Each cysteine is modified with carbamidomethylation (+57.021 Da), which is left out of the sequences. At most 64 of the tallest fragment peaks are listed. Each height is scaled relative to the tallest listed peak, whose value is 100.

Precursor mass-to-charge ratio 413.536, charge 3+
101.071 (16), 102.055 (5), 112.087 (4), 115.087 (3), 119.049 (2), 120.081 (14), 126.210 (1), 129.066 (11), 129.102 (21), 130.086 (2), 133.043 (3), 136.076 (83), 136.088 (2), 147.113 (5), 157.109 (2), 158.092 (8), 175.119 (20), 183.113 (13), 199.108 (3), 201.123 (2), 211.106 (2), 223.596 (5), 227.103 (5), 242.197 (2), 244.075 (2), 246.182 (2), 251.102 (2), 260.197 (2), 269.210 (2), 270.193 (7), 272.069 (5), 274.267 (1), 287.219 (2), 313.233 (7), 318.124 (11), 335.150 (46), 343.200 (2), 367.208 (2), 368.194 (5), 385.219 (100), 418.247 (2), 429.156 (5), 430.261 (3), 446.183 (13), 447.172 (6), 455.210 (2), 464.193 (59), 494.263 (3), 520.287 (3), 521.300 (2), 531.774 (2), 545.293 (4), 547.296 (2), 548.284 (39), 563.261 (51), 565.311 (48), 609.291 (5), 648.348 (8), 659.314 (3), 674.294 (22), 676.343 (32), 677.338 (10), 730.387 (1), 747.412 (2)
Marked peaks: y(1) 175.119, y(2) 335.150, y(3) 464.193, y(4) 563.261, b(2) 270.193, b(3) 385.219, b(4) 548.284, b(5) 676.343, y(1)-H2O 157.109, y(1)-NH3 158.092, y(2)-NH3 318.124, y(3)-H2O 446.183, y(3)-H2O²⁺ 223.596, y(5)-NH3 674.294, b(3)-H2O 367.208, b(3)-NH3 368.194, b(5)-NH3 659.314, a(2) 242.197, a(4) 520.287, a(5) 648.348, Imm-Q 101.071, Imm-E 102.055, Imm-R-NH3 112.087, Imm-C(cam) 133.043, Imm-Y 136.076
Rank 1: RLDYQVECR (confidence 99%)
Modifications: only the fixed ones
Theoretical neutral mass: 1237.5874 Da
Explained intensity: 72%
Bond coverage: 7 of 8
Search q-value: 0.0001
Protein: ATP synthase subunit b, mitochondrial (ATPsynB, Q94516)
Residues: 186-194

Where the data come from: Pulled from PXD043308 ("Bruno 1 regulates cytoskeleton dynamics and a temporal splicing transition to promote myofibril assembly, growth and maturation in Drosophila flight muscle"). Sample species: Drosophila melanogaster. The sample: material: flight muscle. Digest: trypsin. Fragmentation by HCD; spectra measured on Q Exactive HF.